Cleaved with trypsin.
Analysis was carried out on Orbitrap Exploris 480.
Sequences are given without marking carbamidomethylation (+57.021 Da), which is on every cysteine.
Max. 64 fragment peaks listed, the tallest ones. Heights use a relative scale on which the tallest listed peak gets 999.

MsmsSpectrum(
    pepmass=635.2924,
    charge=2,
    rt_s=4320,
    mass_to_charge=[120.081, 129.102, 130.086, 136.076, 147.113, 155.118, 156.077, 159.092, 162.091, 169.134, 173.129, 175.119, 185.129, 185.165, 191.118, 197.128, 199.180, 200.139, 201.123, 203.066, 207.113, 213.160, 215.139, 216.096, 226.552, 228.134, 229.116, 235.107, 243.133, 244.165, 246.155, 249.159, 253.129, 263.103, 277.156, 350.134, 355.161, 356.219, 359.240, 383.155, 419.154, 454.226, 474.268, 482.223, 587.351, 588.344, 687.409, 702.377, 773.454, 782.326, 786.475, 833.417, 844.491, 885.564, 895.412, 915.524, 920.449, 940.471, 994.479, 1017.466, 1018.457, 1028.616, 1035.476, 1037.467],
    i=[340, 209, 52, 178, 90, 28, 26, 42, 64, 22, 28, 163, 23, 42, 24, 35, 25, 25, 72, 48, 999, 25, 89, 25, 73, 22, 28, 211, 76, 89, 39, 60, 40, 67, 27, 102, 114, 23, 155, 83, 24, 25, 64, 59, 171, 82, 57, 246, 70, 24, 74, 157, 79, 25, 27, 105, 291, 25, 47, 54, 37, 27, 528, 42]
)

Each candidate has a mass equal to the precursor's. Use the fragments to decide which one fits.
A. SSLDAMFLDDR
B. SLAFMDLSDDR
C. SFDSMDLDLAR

Answer: C
Matched fragment ions of the b and y series: 1 for A, 2 for B and 11 for C.

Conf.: 99%
Assigned peaks:
120.081: F immonium
175.119: y1
185.129: int. LA
201.123: int. DL-CO
203.066: int. DS
207.113: a2
229.116: int. DL
235.107: b2
246.155: y2
263.103: int. FD
350.134: b3
359.240: y3
419.154: b4-H2O
474.268: y4
587.351: y5
702.377: y6
833.417: y7
920.449: y8
1017.466: y9-H2O
1018.457: y9-NH3
1035.476: y9
Another precursor seems to contribute: ELIAAGSLIVER [z=2] - b2 243.133, b3 356.219, y7 773.454, y8 844.491, y9 915.524